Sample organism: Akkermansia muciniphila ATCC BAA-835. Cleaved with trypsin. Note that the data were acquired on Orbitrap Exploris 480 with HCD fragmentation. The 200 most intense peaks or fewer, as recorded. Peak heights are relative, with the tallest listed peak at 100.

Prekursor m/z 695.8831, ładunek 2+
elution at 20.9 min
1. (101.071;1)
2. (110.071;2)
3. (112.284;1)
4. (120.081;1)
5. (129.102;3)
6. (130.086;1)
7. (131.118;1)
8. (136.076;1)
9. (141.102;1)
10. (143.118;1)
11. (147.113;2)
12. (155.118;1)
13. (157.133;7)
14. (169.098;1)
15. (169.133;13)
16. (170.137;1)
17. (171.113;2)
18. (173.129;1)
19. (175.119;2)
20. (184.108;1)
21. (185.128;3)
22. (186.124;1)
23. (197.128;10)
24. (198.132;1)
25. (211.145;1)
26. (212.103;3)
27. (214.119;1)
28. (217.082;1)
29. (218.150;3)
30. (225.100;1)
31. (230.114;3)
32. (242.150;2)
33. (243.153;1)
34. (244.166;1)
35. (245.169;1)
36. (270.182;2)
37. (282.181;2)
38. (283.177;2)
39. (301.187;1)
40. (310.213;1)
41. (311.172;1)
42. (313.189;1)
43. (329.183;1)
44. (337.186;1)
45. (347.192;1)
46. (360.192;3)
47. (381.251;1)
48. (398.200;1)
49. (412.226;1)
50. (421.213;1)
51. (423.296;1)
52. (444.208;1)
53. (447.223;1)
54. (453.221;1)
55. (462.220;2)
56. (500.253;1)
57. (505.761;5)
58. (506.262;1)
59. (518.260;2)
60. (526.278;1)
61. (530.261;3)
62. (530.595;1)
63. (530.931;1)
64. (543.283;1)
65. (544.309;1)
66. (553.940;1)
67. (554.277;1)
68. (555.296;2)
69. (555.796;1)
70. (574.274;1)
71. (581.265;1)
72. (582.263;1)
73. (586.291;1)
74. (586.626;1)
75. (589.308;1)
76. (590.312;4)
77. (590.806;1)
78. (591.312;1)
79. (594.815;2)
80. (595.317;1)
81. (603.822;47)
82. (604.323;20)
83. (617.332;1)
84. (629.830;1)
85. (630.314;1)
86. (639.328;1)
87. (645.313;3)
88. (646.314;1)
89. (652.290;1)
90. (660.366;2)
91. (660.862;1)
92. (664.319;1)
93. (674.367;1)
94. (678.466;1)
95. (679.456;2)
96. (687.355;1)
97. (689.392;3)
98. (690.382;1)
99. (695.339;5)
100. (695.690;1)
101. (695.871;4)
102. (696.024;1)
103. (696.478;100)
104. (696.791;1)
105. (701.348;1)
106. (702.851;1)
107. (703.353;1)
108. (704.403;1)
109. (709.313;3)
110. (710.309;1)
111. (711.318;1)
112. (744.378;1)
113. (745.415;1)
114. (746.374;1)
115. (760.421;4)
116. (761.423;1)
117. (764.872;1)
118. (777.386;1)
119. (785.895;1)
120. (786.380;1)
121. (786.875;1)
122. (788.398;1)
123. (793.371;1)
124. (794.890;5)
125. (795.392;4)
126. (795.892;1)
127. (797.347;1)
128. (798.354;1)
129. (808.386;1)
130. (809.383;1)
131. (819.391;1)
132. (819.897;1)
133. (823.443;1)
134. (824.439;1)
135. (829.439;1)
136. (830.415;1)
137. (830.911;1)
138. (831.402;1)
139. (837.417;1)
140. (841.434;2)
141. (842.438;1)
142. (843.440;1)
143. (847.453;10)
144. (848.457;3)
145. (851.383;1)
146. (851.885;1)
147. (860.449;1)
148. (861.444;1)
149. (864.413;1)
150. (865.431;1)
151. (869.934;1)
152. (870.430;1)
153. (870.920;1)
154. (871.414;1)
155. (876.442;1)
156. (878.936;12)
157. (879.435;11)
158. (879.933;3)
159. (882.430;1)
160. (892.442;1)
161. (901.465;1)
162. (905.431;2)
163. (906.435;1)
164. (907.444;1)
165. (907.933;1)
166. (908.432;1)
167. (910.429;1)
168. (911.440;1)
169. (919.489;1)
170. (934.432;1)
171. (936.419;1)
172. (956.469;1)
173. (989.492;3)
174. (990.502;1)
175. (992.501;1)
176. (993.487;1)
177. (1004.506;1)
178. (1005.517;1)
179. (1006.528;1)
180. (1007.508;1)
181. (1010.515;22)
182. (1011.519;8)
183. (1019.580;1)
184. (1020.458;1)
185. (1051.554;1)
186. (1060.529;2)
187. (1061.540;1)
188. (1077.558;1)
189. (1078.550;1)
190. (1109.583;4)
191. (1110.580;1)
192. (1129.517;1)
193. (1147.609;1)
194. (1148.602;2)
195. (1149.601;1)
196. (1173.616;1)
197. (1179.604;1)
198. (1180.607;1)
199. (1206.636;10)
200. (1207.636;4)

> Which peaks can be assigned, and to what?
147.113 (y1), 218.150 (y2), 347.192 (y3), 462.220 (y4), 590.312 (y5), 760.421 (y7), 847.453 (y8), 1010.515 (y9), 505.761 (y9++), 1109.583 (y10), 555.296 (y10++), 1206.636 (y11), 603.822 (y11++), 660.366 (y12++), 185.128 (b2), 282.181 (b3), 381.251 (b4), 544.309 (b5), 1173.616 (b11), 129.102 (y1-H2O), 130.086 (y1-NH3), 329.183 (y3-H2O), 444.208 (y4-H2O), 829.439 (y8-H2O), 992.501 (y9-H2O), 993.487 (y9-NH3), 594.815 (y11-H2O++), 157.133 (a2), 143.118 (int. AV-CO), 169.133 (int. PV-CO), 171.113 (int. AV), 197.128 (int. PV), 211.145 (int. LP), 310.213 (int. LPV), 360.192 (int. PVY), 447.223 (int. PVYS), 518.260 (int. PVYSA), 617.332 (int. PVYSAV), 136.076 (Imm-Y), 170.137 (int. PV-CO isotope), 198.132 (int. PV isotope), 506.262 (y9++ isotope), 555.796 (y10++ isotope), 591.312 (y5 isotope), 595.317 (y11-H2O++ isotope), 604.323 (y11++ isotope), 660.862 (y12++ isotope), 761.423 (y7 isotope), 848.457 (y8 isotope), 1011.519 (y9 isotope), 1110.580 (y10 isotope), 1207.636 (y11 isotope)

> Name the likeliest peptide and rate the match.
ALPVYSAVKDEAK - 0.99